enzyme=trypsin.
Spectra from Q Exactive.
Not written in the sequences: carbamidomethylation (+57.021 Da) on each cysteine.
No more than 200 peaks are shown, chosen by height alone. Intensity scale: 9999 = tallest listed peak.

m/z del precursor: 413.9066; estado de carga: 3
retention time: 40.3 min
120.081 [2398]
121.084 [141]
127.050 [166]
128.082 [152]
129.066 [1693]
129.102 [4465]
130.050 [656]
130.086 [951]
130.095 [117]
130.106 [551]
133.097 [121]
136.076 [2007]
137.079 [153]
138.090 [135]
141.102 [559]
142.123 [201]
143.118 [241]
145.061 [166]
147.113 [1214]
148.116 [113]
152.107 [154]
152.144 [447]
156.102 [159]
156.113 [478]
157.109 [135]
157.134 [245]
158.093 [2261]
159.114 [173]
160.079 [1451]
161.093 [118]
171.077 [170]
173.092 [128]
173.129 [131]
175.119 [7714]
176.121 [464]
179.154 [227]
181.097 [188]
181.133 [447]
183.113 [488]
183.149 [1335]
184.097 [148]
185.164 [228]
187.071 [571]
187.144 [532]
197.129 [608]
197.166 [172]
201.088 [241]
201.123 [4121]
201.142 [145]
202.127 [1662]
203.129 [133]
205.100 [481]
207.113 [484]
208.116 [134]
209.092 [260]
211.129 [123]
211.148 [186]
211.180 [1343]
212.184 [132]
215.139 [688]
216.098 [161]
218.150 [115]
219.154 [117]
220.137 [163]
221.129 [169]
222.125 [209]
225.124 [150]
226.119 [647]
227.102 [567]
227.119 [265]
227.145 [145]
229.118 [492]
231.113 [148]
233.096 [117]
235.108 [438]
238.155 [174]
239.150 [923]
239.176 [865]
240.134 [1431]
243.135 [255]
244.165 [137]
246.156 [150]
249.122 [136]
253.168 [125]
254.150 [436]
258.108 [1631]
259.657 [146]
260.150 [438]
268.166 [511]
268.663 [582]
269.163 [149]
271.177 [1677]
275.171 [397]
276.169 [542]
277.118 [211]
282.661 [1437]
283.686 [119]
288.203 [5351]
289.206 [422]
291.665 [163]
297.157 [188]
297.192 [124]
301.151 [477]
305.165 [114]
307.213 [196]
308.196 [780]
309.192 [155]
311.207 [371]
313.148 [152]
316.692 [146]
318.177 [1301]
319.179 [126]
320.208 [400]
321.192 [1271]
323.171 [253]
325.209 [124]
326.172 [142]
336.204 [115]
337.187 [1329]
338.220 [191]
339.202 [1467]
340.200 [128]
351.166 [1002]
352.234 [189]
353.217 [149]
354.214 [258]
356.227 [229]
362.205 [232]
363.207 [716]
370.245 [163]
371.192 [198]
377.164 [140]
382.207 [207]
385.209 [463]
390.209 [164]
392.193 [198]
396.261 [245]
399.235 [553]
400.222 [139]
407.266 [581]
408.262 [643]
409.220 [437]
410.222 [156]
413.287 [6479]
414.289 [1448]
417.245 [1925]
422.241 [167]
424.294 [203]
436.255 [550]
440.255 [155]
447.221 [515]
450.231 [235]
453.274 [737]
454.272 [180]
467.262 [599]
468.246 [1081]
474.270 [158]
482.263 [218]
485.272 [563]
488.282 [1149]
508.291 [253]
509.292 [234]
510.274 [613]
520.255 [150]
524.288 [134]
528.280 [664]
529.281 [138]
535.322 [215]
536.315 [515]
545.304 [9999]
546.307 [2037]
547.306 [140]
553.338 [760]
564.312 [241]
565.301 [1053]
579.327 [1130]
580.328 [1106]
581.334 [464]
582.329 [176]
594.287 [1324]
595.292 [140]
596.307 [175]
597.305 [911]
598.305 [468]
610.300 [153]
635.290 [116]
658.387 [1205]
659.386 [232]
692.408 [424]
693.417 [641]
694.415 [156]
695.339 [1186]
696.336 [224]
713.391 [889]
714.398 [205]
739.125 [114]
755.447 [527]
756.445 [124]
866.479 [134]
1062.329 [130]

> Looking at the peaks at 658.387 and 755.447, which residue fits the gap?
The residue matching the gap of 97.060 is proline (P), residue mass 97.053.

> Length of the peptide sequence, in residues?
Number of residues: 11.

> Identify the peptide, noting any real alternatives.
QKVEPLGAELR - 99%

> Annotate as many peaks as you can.
y1 = 175.119, y2 = 288.203, y3 = 417.245, y4 = 488.282, y5 = 545.304, y6 = 658.387, y7 = 755.447, b3 = 356.227, b4 = 485.272, b5 = 582.329, b5++ = 291.665, y1-H2O = 157.109, y1-NH3 = 158.093, y2-NH3 = 271.177, y3-H2O = 399.235, y3-NH3 = 400.222, y5-NH3 = 528.280, y8-H2O = 866.479, b2-H2O = 239.150, b2-NH3 = 240.134, b2-H2O++ = 120.081, b3-H2O = 338.220, b3-NH3 = 339.202, b4-H2O = 467.262, b4-NH3 = 468.246, b5-H2O = 564.312, b5-NH3 = 565.301, b5-H2O++ = 282.661, internal-GA = 129.066, internal-AE-CO = 173.092, internal-AE = 201.088, internal-VE-CO = 201.123, internal-EP-H2O = 209.092, internal-EL-CO = 215.139, internal-EL-H2O = 225.124, internal-EP = 227.102, internal-VE = 229.118, internal-EL = 243.135, internal-GAE = 258.108, internal-PLG = 268.166, internal-VEP = 326.172, internal-LGAE = 371.192, y1 isotope = 176.121, y2 isotope = 289.206, y5-NH3 isotope = 529.281, y5 isotope = 546.307, y5 2nd isotope = 547.306, y6 isotope = 659.386, y7 isotope = 756.445